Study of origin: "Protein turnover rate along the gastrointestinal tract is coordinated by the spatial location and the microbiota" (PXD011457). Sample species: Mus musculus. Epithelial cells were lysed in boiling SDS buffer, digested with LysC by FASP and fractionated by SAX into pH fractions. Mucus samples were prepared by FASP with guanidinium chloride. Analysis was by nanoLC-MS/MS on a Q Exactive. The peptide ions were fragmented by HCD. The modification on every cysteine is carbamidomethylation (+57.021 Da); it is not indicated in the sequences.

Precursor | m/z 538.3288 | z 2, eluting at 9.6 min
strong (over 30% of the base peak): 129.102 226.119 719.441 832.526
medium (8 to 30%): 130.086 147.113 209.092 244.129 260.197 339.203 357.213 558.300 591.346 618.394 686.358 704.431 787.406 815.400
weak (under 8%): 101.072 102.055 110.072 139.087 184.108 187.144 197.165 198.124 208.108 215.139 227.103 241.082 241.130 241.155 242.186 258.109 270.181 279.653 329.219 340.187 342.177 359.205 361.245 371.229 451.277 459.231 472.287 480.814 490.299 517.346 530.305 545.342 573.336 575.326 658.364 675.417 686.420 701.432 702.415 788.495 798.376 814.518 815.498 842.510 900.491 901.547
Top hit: DKITTRTLK
Est. probability: 99%
Mods: none
Error: +3.1 ppm
Explained intensity: 69%
From protein: Proteasome subunit beta type-3 (Psmb3, Q9R1P1)
Location: 193-201
Observed mass: 1074.643 Da
Order not shown by the fragments: none
Fragment assignments:
129.10 y1-18
130.09 y1-17
147.11 y1
187.14 IT-28 internal
215.14 IT internal
226.12 b2-18
227.10 b2-17
242.19 y2-18
244.13 b2
260.20 y2
329.22 a3
339.20 b3-18
340.19 b3-17
357.21 b3
359.21 TTR internal
361.25 y3
472.29 ITTR internal
480.81 y8^2
517.35 y4
618.39 y5
701.43 y6-18
702.42 y6-17
719.44 y6
814.52 y7-18
815.50 y7-17
832.53 y7